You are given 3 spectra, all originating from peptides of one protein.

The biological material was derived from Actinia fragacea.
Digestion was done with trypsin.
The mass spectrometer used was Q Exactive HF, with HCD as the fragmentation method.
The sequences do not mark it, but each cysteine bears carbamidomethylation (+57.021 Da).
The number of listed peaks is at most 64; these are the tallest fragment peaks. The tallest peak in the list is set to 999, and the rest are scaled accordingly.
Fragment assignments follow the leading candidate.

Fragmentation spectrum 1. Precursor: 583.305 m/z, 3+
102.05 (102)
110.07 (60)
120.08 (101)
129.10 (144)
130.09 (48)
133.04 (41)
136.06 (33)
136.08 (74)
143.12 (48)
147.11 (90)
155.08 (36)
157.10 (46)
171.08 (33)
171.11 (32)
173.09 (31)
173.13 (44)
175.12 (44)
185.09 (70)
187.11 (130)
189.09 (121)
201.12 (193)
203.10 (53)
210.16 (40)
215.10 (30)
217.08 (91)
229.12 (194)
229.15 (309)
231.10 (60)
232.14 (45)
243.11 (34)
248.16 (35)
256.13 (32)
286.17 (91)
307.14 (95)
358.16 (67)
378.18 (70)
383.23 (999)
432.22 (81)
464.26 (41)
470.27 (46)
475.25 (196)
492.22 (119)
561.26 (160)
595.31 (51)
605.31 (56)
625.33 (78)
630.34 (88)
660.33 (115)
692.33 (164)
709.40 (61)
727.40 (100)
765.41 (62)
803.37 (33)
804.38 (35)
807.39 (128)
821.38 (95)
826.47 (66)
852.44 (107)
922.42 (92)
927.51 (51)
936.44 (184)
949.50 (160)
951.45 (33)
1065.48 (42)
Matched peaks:
y1	147.11
y2	307.14
y3	378.18
y4	492.22
y5	605.31
y6	692.33
y7	821.38
y8	922.42
b4	470.27
b7	727.40
b8	826.47
b9++	464.26
y1-H2O	129.10
y1-NH3	130.09
y7-H2O	803.37
b2-H2O	210.16
b7-H2O	709.40
E immonium	102.05
C(cam) immonium	133.04
y7-H2O isotope	804.38
Possible sequences:
1. KVNQIGSVTESINACK - high

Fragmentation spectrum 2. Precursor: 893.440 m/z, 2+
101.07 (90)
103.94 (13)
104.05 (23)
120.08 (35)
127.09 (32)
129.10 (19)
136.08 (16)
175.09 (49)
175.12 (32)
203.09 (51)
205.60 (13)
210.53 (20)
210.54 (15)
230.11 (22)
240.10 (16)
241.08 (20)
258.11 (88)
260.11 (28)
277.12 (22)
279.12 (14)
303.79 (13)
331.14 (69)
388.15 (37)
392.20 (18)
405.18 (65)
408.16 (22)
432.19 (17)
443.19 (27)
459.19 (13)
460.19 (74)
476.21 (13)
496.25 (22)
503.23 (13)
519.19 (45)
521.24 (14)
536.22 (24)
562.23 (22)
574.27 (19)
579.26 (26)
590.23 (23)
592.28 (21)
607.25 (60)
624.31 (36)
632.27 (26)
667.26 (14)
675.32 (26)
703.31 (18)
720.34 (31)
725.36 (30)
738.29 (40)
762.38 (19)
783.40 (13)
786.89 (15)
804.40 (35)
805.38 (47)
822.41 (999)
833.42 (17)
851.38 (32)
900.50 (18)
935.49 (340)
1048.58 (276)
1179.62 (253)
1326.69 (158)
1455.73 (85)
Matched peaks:
y1	175.12
y4	496.25
y6	624.31
y7	725.36
y8	822.41
y9	935.49
y10	1048.58
y11	1179.62
y12	1326.69
y13	1455.73
b2	203.09
b3	331.14
b4	460.19
b5	607.25
b6	738.29
b7	851.38
y8-H2O	804.40
y8-NH3	805.38
y14-H2O++	783.40
b5-NH3	590.23
a2	175.09
a4	432.19
a5	579.26
TGA internal	230.11
QE-H2O internal	240.10
QE internal	258.11
MQ internal	260.11
EF internal	277.12
FM internal	279.12
FML internal	392.20
QEF internal	405.18
EFM internal	408.16
EFML internal	521.24
MQEF internal	536.22
Q immonium	101.07
M immonium	104.05
F immonium	120.08
Possible sequences:
1. AMQEFMLLPTGASSFR - high

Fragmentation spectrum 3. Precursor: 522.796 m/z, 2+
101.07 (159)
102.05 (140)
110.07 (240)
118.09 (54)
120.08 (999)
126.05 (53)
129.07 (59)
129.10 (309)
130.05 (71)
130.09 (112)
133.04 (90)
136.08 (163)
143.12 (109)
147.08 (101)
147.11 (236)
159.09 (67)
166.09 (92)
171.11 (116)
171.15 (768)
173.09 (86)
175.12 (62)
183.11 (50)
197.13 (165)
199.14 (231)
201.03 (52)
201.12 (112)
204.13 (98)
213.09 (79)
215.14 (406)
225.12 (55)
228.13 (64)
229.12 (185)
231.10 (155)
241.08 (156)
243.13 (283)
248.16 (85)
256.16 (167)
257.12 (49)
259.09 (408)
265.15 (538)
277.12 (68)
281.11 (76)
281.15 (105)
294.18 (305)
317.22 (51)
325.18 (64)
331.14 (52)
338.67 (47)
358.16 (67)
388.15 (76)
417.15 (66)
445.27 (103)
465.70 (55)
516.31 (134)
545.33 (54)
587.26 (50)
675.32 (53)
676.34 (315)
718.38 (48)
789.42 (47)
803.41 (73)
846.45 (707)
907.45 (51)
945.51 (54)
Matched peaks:
y1	147.11
y4	445.27
y5	516.31
y6	676.34
y6++	338.67
y7	789.42
y8	846.45
y9	945.51
b2	199.14
b3	256.16
y1-H2O	129.10
y1-NH3	130.09
a2	171.15
AGQ internal	257.12
GLC internal	331.14
CAGQ internal	417.15
Q immonium	101.07
C(cam) immonium	133.04
Possible sequences:
1. VVGLCAGQIK - high

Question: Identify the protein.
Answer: Enolase (LOC116297526, A0A6P8I1G4, Actinia tenebrosa).

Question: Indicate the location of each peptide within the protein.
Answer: AMQEFMLLPTGASSFR (210-225), KVNQIGSVTESINACK (390-405), VVGLCAGQIK (432-441).

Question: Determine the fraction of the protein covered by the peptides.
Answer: Coverage 9% (42/480 residues).